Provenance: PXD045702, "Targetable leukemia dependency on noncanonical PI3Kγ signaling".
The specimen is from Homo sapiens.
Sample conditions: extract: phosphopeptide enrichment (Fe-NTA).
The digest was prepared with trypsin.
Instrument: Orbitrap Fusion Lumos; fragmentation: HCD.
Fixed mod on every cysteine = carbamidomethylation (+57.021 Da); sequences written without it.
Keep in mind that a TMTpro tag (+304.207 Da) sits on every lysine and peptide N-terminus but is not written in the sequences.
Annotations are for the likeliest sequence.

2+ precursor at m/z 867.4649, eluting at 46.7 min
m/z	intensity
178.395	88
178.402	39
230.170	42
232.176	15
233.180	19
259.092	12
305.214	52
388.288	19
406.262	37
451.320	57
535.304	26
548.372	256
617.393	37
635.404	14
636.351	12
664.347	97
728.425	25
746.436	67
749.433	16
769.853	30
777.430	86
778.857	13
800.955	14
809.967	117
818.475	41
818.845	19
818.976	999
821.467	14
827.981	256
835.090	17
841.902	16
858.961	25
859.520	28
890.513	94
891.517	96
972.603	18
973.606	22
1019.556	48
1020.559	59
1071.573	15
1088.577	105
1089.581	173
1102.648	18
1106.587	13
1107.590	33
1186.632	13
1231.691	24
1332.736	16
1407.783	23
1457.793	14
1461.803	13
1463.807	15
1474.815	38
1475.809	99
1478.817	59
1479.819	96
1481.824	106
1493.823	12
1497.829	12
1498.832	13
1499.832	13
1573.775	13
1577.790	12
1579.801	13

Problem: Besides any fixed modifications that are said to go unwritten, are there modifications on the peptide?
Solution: Yes, it carries phosphorylation on S7.

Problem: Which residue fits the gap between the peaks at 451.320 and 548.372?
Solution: The spacing comes out at 97.052. That corresponds to proline (P), residue mass 97.053.

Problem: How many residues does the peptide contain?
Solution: 9 residues.

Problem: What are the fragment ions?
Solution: y1 +K (451.320); y2 +P (548.372); b1 +T (406.262); b2 +E (535.304); b3 +E (664.347); b4 +L (777.430); b5 +I (890.513); b6 +E (1019.556); y3-H3PO4 (617.393); y4-H3PO4 (746.436); y5-H3PO4 (859.520); y6-H3PO4 (972.603); b7-H3PO4 (1088.577); a3 (636.351); a4 (749.433); precursor-H3PO4++ (818.475); cleaved tag (305.214); b5 isotope (891.517); b6 isotope (1020.559)

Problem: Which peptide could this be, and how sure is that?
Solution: TEELIES(+79.97)PK - 99%

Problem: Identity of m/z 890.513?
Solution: m/z 890.513 is assigned as b5, that is, the first 5 residues (TEELI), charge 1+.

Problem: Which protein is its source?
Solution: Protein SCAF11 (SCAF11, Q99590), residues 602 to 610.

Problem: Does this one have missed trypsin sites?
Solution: Zero.